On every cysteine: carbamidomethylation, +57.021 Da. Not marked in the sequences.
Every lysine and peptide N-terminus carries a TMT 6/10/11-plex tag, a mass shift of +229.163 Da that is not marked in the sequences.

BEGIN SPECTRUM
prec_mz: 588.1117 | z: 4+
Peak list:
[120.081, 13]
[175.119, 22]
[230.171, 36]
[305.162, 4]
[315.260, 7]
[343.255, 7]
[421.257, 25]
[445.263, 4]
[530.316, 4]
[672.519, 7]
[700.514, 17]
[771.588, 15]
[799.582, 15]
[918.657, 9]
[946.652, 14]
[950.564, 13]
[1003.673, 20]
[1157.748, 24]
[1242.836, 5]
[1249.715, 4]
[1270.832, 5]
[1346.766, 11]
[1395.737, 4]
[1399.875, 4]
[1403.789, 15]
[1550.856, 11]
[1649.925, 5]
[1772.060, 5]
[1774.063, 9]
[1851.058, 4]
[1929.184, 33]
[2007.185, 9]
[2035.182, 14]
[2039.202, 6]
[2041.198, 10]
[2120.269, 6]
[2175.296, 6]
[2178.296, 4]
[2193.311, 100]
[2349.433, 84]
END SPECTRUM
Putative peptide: IKVFGPGIEGKDVFR, 0.99
Mods: only the fixed ones
Elemental formula: C102[13C]12H184N23[15N]3O26
Theoretical neutral mass: 2348.4189 Da
Bond coverage: 11 of 14
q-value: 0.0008
Organism: Homo sapiens
Precursor neutral mass: 2348.418 Da
Assignments: 120.081 -> immonium F, 175.119 -> y1, 230.171 -> cleaved tag, 305.162 -> y2-NH3, 315.260 -> a1, 343.255 -> b1, 421.257 -> y3, 530.316 -> internal-GKD, 672.519 -> a2, 700.514 -> b2, 771.588 -> a3, 799.582 -> b3, 918.657 -> a4, 946.652 -> b4, 950.564 -> y6, 1003.673 -> b5, 1157.748 -> b7, 1242.836 -> a8, 1249.715 -> y9, 1270.832 -> b8, 1346.766 -> y10, 1399.875 -> b9, 1403.789 -> y11, 1550.856 -> y12, 1649.925 -> y13, 1929.184 -> b12, 2007.185 -> y14, 2349.433 -> precursor

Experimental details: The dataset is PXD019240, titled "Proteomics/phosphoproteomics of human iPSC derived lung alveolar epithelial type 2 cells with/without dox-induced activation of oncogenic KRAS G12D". This one is from Homo sapiens. Recorded for this sample: strain: iPSC line with NKX2-1 GFP and SFTPC tdTomato reporters; material: iPSC-derived alveolar epithelial type 2 cells; genotype: doxycycline-inducible KRAS G12D in AAVS1; extract: whole proteome; tmt mix: doxycycline vs vehicle. Cleavage enzyme: trypsin. The mass spectrometer used for acquisition was Q Exactive HF-X. Charge deconvolution was applied to those fragments whose charge was readable.